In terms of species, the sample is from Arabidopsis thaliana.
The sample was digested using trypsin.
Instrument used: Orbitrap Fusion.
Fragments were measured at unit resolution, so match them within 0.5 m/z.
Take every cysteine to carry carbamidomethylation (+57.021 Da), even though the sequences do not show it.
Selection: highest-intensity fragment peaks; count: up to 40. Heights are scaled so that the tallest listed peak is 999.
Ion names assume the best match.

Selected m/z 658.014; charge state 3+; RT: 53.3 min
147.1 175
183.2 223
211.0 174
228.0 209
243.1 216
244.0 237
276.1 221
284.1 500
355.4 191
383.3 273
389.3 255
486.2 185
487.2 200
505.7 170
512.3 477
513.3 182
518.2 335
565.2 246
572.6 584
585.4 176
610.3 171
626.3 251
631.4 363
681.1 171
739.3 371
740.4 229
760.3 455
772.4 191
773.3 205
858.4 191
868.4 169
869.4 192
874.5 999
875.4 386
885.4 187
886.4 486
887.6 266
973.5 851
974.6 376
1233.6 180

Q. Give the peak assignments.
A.
y1+	147.1
y2+	276.1
y3+	389.3
y4+	518.2
y5+	631.4
y6+	760.3
y7+	874.5
y8+	973.5
y8++	487.2
y10+	1233.6
b2+	228.0
b6+	610.3
b7+	739.3
b8+	886.4
b2-NH3+	211.0
b8-H2O+	868.4
b8-NH3+	869.4
b7+ isotope	740.4
y7+ isotope	875.4
b8+ isotope	887.6
y8+ isotope	974.6

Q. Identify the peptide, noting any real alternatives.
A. INPADVEFIVNELEIEK (99%)

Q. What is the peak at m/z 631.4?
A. The m/z 631.4 peak is y5+, meaning the last 5 residues (LEIEK), charge 1+.

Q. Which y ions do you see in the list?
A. y1, y2, y3, y4, y5, y6, y7, y8 and y10.

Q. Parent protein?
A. Nascent polypeptide-associated complex subunit alpha-like UBA domain-containing protein (At3g06610, A0A384KCV4), residues 72 to 88 (shared; other genes: 1).

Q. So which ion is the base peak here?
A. The ion at m/z 874.5 is y7+, corresponding to the last 7 residues (NELEIEK), charge 1+.